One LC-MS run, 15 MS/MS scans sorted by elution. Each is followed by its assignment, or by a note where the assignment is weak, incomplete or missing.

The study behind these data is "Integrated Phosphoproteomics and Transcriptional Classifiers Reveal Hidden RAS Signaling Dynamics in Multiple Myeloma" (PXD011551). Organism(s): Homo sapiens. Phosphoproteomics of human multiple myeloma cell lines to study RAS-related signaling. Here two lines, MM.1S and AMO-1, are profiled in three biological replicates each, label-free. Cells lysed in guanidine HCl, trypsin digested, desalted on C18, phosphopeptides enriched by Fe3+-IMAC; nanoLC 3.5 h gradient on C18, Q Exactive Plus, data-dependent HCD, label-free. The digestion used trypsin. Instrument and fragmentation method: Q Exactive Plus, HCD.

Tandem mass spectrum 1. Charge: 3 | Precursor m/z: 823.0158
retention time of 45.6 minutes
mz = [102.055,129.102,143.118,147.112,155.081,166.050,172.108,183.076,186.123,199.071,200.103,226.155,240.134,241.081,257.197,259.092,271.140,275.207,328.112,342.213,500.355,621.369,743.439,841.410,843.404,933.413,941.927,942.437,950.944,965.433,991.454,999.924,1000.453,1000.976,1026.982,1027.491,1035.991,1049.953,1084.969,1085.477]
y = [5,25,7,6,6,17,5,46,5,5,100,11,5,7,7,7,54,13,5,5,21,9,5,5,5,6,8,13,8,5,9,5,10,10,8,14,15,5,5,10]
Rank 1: EEEEVGFDWS[Phospho]DRNTNMTAKK as its M+1 isotope (confidence 20%); else EEEEVGFDWSDRNT[Phospho]NMTAKK as its M+1 isotope (confidence 20%); else EEEEVGFDWSDRNTNMT[Phospho]AKK as its M+1 isotope (confidence 10%)
Peak labels (best match): 129.102 y1-H2O, 275.207 y2, 241.081 b2-H2O, 259.092 b2, 257.197 y2-H2O, 147.112 y1, 102.055 a1

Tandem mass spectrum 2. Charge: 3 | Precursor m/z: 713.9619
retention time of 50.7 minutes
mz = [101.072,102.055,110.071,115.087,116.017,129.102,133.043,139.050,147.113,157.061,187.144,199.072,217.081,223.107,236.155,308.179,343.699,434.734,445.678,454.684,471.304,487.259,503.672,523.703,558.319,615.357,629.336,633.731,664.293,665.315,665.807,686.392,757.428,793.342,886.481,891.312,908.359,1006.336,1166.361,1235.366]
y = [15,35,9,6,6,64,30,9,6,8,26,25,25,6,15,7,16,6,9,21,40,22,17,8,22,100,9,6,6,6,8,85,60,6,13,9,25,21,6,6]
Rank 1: KS[Phospho]YESSEDC[Carbamidomethyl]SEAAGSPARK as its M+1 isotope (confidence 40%); else KSYES[Phospho]SEDC[Carbamidomethyl]SEAAGSPARK as its M+1 isotope (confidence 30%); else KSYESS[Phospho]EDC[Carbamidomethyl]SEAAGSPARK as its M+1 isotope (confidence 25%)
Peak labels (best match): 615.357 y6, 686.392 y7, 129.102 y1-H2O, 757.428 y8, 471.304 y4, 102.055 immonium E, 133.043 immonium C(cam), 199.072 ES-H2O internal, 217.081 ES internal, 908.359 b8-H3PO4, 487.259 y10++, 454.684 b8-H3PO4++, 1006.336 b8, 503.672 b8++, 343.699 y7++, 236.155 y4++, 886.481 y9, 891.312 b7, 308.179 y6++, 664.293 b6-H3PO4, 1166.361 b9, 147.113 y1, 434.734 y9-H2O++, 793.342 b7-H3PO4

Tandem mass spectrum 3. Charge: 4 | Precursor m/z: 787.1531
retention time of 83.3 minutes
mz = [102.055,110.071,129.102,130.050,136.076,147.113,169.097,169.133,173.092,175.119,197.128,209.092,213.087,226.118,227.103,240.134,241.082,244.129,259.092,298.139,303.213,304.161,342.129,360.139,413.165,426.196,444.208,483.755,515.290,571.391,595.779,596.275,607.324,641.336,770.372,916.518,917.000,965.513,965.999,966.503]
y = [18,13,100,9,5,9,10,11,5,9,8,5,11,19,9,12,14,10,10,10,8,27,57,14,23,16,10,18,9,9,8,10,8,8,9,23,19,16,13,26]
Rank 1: EAKDPTQKPSPHPVKPLSAAPVEGS[Phospho]PDRK as its M+2 isotope (confidence 90%)
Peak labels: 129.102 y1-H2O, 966.503 y9-H3PO4, 917.000 b17-H2O++, 483.755 y9-H3PO4++, 102.055 a1, 426.196 b4-H2O, 110.071 immonium H, 240.134 AAP internal, 444.208 b4, 515.290 y4, 147.113 y1, 770.372 b7, 641.336 y6-H3PO4, 303.213 y2, 173.092 a2

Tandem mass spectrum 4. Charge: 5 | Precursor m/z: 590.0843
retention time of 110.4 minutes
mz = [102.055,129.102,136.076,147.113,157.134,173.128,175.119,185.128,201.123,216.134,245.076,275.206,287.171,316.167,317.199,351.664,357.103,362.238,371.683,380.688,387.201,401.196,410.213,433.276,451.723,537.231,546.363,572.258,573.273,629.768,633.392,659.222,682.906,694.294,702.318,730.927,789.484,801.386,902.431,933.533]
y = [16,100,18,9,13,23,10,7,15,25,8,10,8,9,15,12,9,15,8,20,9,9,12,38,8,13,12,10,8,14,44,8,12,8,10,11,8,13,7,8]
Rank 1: no confident match

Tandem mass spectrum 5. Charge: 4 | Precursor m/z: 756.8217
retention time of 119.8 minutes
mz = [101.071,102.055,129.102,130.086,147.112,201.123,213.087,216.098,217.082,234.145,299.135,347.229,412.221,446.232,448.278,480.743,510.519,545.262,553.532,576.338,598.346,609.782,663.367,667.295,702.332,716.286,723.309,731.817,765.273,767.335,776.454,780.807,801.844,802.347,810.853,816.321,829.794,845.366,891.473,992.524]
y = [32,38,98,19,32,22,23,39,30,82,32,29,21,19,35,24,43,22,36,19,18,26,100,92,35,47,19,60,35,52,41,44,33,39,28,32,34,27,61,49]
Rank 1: RGLRDS[Phospho]HSS[Phospho]EEDEASSQTDLSQTISK as its M+1 isotope (confidence 55%); else RGLRDSHS[Phospho]S[Phospho]EEDEASSQTDLSQTISK as its M+1 isotope (confidence 30%); else RGLRDS[Phospho]HS[Phospho]SEEDEASSQTDLSQTISK as its M+1 isotope (confidence 10%)
Peak labels (best match): 663.367 y6, 129.102 y1-H2O, 234.145 y2, 891.473 y8, 992.524 y9, 716.286 b12-H3PO4++, 780.807 b13-H3PO4++, 510.519 b12+++, 776.454 y7, 216.098 SQ internal, 102.055 immonium E, 553.532 b13+++, 448.278 y4, 765.273 b12++, 829.794 b13++, 816.321 b14-H3PO4++, 101.071 immonium Q, 147.112 y1, 217.082 TD internal, 347.229 y3, 201.123 LS internal, 446.232 b8-H3PO4++, 130.086 y1-NH3, 576.338 y5, 598.346 b5

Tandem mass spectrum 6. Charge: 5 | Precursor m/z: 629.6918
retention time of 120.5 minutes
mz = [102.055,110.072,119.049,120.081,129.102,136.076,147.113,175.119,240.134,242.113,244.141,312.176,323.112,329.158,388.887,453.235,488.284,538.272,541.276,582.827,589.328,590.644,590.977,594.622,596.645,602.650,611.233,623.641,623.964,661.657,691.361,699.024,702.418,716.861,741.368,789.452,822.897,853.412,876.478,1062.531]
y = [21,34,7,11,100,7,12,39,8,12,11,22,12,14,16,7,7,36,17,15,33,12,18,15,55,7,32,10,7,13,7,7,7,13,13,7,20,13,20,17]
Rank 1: IQRS[Phospho]SSTELLS[Phospho]HYDSDIKEQKPEHR as its M+1 isotope (confidence 10%); else IQRSS[Phospho]STELLS[Phospho]HYDSDIKEQKPEHR as its M+1 isotope (confidence 10%); else IQRSSS[Phospho]TELLS[Phospho]HYDSDIKEQKPEHR as its M+1 isotope (confidence 10%); else IQRS[Phospho]S[Phospho]STELLSHYDSDIKEQKPEHR as its M+1 isotope (confidence 10%)
Peak labels (best match): 175.119 y1, 538.272 y4, 110.072 immonium H, 312.176 y2, 102.055 immonium E, 822.897 y13++, 388.887 y9+++, 582.827 y9++, 594.622 y14+++, 741.368 y12++, 136.076 immonium Y, 453.235 y7-H2O++

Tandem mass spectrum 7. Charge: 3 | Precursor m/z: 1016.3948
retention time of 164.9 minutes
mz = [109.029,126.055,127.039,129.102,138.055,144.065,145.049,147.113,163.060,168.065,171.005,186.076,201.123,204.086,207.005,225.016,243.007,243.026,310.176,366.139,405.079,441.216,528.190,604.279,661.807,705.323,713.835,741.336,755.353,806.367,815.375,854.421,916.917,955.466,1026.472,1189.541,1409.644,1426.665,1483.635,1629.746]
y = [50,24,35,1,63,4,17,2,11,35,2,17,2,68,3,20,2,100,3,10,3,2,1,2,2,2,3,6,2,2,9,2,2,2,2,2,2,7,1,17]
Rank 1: VTETEDDSDSDSDDDEDDVHVT[Phospho]IGDIK as its M+1 isotope (confidence 20%); else VTETEDDS[Phospho]DSDSDDDEDDVHVTIGDIK as its M+1 isotope (confidence 5%); else VTET[Phospho]EDDSDSDSDDDEDDVHVTIGDIK as its M+1 isotope (confidence 5%); else VTETEDDSDSDS[Phospho]DDDEDDVHVTIGDIK as its M+1 isotope (confidence 5%)
Peak labels (best match): 201.123 b2, 147.113 y1, 129.102 y1-H2O

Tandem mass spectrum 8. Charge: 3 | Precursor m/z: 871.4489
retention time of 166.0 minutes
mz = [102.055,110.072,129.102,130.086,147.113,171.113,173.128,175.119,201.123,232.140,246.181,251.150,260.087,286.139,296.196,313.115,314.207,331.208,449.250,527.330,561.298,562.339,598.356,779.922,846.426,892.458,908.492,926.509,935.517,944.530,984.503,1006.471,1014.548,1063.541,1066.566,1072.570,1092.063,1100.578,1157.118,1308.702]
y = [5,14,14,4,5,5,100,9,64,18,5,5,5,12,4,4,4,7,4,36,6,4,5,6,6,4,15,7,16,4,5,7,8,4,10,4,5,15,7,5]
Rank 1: SLLGDSAPTLHLNKGTPSQS[Phospho]PVVGR as its M+1 isotope (confidence 85%); else SLLGDSAPTLHLNKGTPS[Phospho]QSPVVGR as its M+1 isotope (confidence 10%)
Peak labels (best match): 173.128 a2, 201.123 b2, 527.330 y5, 232.140 y2, 935.517 y18-H3PO4++, 1100.578 y22-H3PO4++, 908.492 y9-H3PO4, 110.072 immonium H, 286.139 LGD internal, 1066.566 y11-H3PO4, 175.119 y1, 1014.548 y20-H3PO4++, 331.208 y3, 1157.118 y23-H3PO4++, 1006.471 y9, 779.922 y15-H3PO4++, 1308.702 y13-H3PO4, 171.113 LG internal, 251.150 LH internal, 984.503 y18++, 260.087 GDS internal, 296.196 b3-H2O, 1063.541 y20++, 449.250 PTLH internal, 314.207 b3

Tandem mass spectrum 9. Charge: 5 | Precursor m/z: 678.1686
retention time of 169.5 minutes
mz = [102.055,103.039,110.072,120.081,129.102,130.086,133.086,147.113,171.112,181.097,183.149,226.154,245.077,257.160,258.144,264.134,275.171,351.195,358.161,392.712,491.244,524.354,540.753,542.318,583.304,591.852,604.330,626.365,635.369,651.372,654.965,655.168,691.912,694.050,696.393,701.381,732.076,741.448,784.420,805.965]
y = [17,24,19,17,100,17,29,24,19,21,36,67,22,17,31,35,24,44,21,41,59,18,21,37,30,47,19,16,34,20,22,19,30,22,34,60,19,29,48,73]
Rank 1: IGPKKPLPDHVSIVEPKDEILPTT[Phospho]PISEQK as its M+1 isotope (confidence 95%)
Peak labels: 129.102 y1-H2O, 805.965 b15++, 226.154 PK internal, 701.381 y6, 491.244 y4, 784.420 y7-H3PO4, 591.852 b11++, 351.195 y6++, 392.712 y7-H3PO4++, 542.318 b10++, 635.369 b12++, 696.393 PKDEIL internal, 258.144 y2-NH3, 583.304 PKDEI internal, 691.912 b13++, 741.448 b14++, 147.113 y1, 275.171 y2, 245.077 DE internal, 694.050 b19+++, 358.161 DEI internal, 540.753 y9++, 604.330 y5, 110.072 immonium H, 171.112 b2, 524.354 b5, 257.160 y2-H2O, 102.055 immonium E, 130.086 y1-NH3, 626.365 b12-H2O++

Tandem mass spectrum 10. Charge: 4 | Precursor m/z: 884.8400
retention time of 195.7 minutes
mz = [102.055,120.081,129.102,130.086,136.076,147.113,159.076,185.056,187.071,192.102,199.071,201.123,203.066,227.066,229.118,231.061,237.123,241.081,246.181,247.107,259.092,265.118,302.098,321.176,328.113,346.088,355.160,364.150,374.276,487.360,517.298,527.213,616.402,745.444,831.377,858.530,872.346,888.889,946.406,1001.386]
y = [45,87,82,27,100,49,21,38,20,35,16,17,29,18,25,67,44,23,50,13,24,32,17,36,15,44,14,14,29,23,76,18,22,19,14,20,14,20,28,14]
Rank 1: YTFDFS[Phospho]EEEDDDADDDDDDNNDLEELKVK as its M+1 isotope (confidence 98%)
Peak labels: 136.076 immonium Y, 120.081 immonium F, 129.102 y1-H2O, 231.061 DD internal, 246.181 y2, 147.113 y1, 102.055 immonium E, 346.088 DDD internal, 237.123 a2, 265.118 b2, 374.276 y3, 203.066 DD-CO internal, 946.406 y16++, 130.086 y1-NH3, 229.118 DL internal, 259.092 EE internal, 241.081 EE-H2O internal, 487.360 y4, 616.402 y5, 159.076 DA-CO internal, 187.071 DA internal, 888.889 y15++, 858.530 y7, 745.444 y6, 527.213 b4, 201.123 DL-CO internal, 302.098 DDA internal, 364.150 TFD internal, 1001.386 b8-H3PO4, 872.346 b7-H3PO4, 831.377 y14++, 247.107 b2-H2O

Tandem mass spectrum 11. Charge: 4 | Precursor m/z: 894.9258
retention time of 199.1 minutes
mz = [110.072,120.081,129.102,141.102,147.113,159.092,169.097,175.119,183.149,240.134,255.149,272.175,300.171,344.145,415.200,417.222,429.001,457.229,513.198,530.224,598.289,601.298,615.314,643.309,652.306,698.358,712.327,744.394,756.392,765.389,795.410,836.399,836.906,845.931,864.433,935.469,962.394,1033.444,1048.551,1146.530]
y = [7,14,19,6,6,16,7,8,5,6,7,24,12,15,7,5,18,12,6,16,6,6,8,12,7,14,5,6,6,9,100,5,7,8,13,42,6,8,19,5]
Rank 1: KFS[Phospho]APGQLC[Carbamidomethyl]ISMTSN[Deamidated]LGGSAPISAASATSLGHFTK as its M+1 isotope (confidence 45%); else KFS[Phospho]APGQLC[Carbamidomethyl]ISMTSNLGGSAPISAASATSLGHFTK as its M+2 isotope (confidence 10%)
Peak labels (best match): 1048.551 y10, 129.102 y1-H2O, 120.081 immonium F, 698.358 b7-H3PO4, 110.072 immonium H, 744.394 y15++, 147.113 y1

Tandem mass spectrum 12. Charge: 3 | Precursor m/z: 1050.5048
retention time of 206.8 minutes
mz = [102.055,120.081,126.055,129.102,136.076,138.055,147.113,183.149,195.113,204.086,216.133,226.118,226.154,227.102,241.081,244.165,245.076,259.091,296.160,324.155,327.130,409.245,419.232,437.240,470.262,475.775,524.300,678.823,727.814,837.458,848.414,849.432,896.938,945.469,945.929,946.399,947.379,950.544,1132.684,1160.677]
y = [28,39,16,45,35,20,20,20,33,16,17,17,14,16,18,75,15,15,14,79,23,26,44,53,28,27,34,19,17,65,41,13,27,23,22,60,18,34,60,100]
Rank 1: TRHLLTDLPLPPELPGGDLS[Phospho]PPDS[Phospho]PEPK as its M+1 isotope (confidence 90%)
Peak labels: 1160.677 b10, 324.155 PPE internal, 244.165 y2, 837.458 b7, 1132.684 a10, 946.399 y8, 437.240 LPPE internal, 129.102 y1-H2O, 419.232 b7++, 848.414 y8-H3PO4, 950.544 b8, 524.300 b9++, 195.113 PP internal, 470.262 y4, 102.055 immonium E, 475.775 b8++, 327.130 PGGD internal, 945.929 y18-H3PO4++, 147.113 y1, 727.814 y14-H3PO4++, 227.102 PE internal, 226.154 y2-H2O

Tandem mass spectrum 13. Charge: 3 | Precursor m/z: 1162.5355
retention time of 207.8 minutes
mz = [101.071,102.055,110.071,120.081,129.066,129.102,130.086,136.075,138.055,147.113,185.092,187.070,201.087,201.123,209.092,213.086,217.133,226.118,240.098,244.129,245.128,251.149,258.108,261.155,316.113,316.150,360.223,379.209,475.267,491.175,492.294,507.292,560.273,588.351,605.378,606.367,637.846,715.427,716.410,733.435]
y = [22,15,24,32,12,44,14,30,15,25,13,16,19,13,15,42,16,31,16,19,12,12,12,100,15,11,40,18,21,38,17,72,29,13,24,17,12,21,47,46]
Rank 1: QLIHIQPFSLDAEQPDYDLDS[Phospho]EDEVFVNK as its M+1 isotope (confidence 55%); else QLIHIQPFS[Phospho]LDAEQPDYDLDSEDEVFVNK as its M+1 isotope (confidence 30%)
Peak labels (best match): 261.155 y2, 507.292 y4, 716.410 b6-NH3, 733.435 b6, 129.102 y1-H2O, 213.086 PD internal, 360.223 y3, 491.175 PDYD internal, 120.081 immonium F, 226.118 QP internal, 136.075 immonium Y, 560.273 PFSLD internal, 147.113 y1, 605.378 b5, 110.071 immonium H, 101.071 a1, 715.427 b6-H2O, 475.267 b4-NH3, 244.129 y2-NH3, 201.087 AE internal, 379.209 HIQ internal, 606.367 y5, 492.294 b4, 187.070 DA internal, 217.133 PF-CO internal, 240.098 EQ-H2O internal, 102.055 immonium E, 316.113 DAE internal, 130.086 y1-NH3, 185.092 PD-CO internal, 201.123 SL internal, 588.351 b5-NH3, 637.846 b11-H2O++, 258.108 EQ internal, 245.128 PF internal, 251.149 IH internal, 316.150 SLD internal

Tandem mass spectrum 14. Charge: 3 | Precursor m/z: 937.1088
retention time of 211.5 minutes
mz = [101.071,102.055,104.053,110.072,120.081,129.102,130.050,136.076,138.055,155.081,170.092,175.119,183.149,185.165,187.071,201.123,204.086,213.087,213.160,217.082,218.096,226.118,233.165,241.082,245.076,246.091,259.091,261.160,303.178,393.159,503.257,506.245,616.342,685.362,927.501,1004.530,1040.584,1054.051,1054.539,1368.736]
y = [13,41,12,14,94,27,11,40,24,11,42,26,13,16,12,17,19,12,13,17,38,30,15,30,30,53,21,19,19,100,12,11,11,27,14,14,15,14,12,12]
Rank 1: NMFLVGEGDSVIT[Phospho]QVLNKS[Phospho]LAEQR as its M+1 isotope (confidence 50%); else NMFLVGEGDS[Phospho]VITQVLNKS[Phospho]LAEQR as its M+1 isotope (confidence 40%)
Peak labels (best match): 393.159 b3, 120.081 immonium F, 246.091 b2, 102.055 immonium E, 218.096 a2, 685.362 y6-H3PO4, 175.119 y1, 303.178 y2, 261.160 FL internal, 185.165 LV-CO internal, 233.165 FL-CO internal, 1040.584 y9-H3PO4, 927.501 y8-H3PO4, 213.160 LV internal, 101.071 immonium Q, 503.257 y4, 104.053 immonium M, 187.071 GE internal, 616.342 y5, 506.245 b4

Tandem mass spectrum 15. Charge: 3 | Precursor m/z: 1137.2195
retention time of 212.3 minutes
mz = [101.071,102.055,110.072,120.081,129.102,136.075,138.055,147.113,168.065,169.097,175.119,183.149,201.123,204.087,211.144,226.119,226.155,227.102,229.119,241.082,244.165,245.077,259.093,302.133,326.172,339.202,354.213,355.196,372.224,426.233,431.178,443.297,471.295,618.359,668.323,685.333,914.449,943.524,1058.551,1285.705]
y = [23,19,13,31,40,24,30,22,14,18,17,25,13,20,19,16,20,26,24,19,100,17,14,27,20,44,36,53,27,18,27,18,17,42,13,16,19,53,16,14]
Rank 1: VAASAS[Phospho]LSNMVLAPLQSMQQNQDPEVFVQPK as its M+2 isotope (confidence 30%); else VAAS[Phospho]ASLSNMVLAPLQSMQQNQDPEVFVQPK as its M+2 isotope (confidence 30%); else VAASASLS[Phospho]NMVLAPLQSMQQNQDPEVFVQPK as its M+2 isotope (confidence 20%)
Peak labels (best match): 244.165 y2, 943.524 y8, 355.196 y3-NH3, 339.202 PLQ internal, 618.359 y5, 129.102 y1-H2O, 354.213 y3-H2O, 120.081 immonium F, 372.224 y3, 101.071 immonium Q, 147.113 y1, 326.172 PEV internal, 226.155 y2-H2O, 102.055 immonium E, 426.233 PLQS internal, 471.295 y4, 685.333 PLQSMQ internal, 1058.551 y9